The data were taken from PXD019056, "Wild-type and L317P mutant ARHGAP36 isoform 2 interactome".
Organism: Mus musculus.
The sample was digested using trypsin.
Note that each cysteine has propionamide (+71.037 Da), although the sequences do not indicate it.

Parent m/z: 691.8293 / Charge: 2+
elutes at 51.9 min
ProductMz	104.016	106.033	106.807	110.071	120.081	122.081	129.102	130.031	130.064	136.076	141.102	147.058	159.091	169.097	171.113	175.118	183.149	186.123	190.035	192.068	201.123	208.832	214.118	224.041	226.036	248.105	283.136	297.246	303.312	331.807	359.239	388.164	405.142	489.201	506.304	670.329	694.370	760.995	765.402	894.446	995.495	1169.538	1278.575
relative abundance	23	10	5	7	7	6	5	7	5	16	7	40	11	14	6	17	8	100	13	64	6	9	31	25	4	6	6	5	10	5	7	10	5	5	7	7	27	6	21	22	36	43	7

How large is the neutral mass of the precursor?
A neutral mass of 1381.644 Da follows from (m/z − 1.00728) × 2.

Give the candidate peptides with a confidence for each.
* NVCTEAGMFAIR - 0.99

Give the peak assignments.
175.118 y1, 359.239 y3, 506.304 y4, 694.370 y6, 765.402 y7, 894.446 y8, 995.495 y9, 1169.538 y10, 214.118 b2, 388.164 b3, 186.123 a2, 405.142 int(CTE), 120.081 immonium F

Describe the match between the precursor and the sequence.
Calc. m/z 691.8314, error -3.0 ppm.

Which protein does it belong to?
26S proteasome regulatory subunit 10B (Psmc6, P62334), residues 345 to 356.

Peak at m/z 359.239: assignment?
Peak at m/z 359.239, assigned y3: the last 3 residues (AIR), charge 1+.